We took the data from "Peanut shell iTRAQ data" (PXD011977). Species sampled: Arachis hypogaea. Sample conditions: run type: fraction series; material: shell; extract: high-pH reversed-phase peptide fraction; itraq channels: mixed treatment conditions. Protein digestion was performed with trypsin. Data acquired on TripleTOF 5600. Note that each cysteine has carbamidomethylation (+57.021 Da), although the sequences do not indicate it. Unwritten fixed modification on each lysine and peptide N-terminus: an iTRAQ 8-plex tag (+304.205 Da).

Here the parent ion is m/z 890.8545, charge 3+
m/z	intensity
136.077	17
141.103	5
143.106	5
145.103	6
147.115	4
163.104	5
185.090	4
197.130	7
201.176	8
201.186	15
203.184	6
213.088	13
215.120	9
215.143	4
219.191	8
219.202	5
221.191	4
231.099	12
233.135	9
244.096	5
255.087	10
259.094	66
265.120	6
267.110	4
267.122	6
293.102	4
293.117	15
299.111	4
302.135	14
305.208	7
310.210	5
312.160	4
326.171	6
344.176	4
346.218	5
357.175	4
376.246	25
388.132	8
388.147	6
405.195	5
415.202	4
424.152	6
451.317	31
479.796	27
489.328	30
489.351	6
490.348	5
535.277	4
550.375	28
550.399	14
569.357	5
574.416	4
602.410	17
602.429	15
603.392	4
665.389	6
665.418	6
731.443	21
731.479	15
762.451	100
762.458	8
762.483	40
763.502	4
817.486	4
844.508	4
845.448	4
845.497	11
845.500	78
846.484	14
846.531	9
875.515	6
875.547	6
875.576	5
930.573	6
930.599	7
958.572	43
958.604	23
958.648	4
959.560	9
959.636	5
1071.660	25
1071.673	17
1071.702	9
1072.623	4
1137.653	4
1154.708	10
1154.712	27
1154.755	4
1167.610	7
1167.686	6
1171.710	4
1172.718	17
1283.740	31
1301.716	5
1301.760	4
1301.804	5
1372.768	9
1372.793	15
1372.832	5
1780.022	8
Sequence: ALLENILTEAMYEIPDVK
Confidence: 99%
Next best: n/a
Formula: C107[13C]14H200N26[15N]2O36S; Calculated monoisotopic mass: 2669.4811 Da; Precursor mass error: +22.7 ppm; Intensity explained: 32%; Bond coverage: 13 of 17; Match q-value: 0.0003; Residues the ladder does not order: E4-N5, M11-E13, D16-V17
Ion assignments:
* 451.317 = y1
* 665.418 = y3
* 762.458 = y4
* 875.547 = y5
* 376.246 = b1
* 489.328 = b2
* 602.410 = b3
* 845.500 = b5
* 958.572 = b6
* 1071.673 = b7
* 1172.718 = b8
* 1301.760 = b9
* 1372.793 = b10
* 1154.708 = b8-H2O
* 1283.740 = b9-H2O
* 574.416 = a3
* 302.135 = int(TEA)
* 326.171 = int(IPD)
* 357.175 = int(LEN)
* 424.152 = int(MYE)
* 136.077 = imm. Y